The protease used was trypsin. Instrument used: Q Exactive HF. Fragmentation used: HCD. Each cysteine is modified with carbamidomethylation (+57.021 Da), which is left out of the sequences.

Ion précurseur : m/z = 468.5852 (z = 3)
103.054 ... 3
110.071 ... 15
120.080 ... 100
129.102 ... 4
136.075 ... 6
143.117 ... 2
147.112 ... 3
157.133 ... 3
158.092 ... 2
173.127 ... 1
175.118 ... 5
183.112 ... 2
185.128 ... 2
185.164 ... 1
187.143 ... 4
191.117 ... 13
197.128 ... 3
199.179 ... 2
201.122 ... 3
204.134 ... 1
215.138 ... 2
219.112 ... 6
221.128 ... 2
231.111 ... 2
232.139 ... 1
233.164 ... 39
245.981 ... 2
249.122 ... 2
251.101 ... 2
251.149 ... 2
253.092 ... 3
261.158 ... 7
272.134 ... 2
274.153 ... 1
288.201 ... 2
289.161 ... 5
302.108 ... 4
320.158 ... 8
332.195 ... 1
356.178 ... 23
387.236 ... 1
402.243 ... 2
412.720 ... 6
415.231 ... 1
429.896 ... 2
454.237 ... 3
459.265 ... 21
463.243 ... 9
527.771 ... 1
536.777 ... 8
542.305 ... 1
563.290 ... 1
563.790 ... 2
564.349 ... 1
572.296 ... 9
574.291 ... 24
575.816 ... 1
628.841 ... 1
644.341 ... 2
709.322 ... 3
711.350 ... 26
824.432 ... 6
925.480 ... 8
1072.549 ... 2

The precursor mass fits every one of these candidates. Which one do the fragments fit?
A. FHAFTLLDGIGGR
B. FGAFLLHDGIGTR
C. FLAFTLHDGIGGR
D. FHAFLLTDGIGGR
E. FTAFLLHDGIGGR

Candidate C: FLAFTLHDGIGGR. How many b and y ions match? 8 for A, 2 for B, 18 for C, 8 for D and 13 for E.

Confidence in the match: 99%
Peak identities:
* 110.071 = Imm-H
* 120.080 = Imm-F
* 157.133 = int(LA-CO)
* 158.092 = y1-NH3
* 175.118 = y1
* 185.128 = int(LA)
* 187.143 = int(TL-CO)
* 191.117 = int(AF-CO)
* 197.128 = int(TL-H2O)
* 215.138 = int(TL)
* 219.112 = int(AF)
* 221.128 = int(FT-CO)
* 231.111 = int(FT-H2O)
* 232.139 = y2
* 233.164 = a2
* 249.122 = int(FT)
* 251.149 = int(LH)
* 253.092 = int(HD)
* 261.158 = b2
* 272.134 = y3-NH3
* 289.161 = y3
* 320.158 = int(AFT)
* 332.195 = b3
* 356.178 = y7++
* 402.243 = y4
* 412.720 = y8++
* 454.237 = y9-H2O++
* 459.265 = y5
* 463.243 = y9++
* 527.771 = y10-H2O++
* 536.777 = y10++
* 563.290 = y11-H2O++
* 563.790 = y11-H2O++ iso1
* 572.296 = y11++
* 574.291 = y6
* 628.841 = y12++
* 711.350 = y7
* 824.432 = y8
* 925.480 = y9
* 1072.549 = y10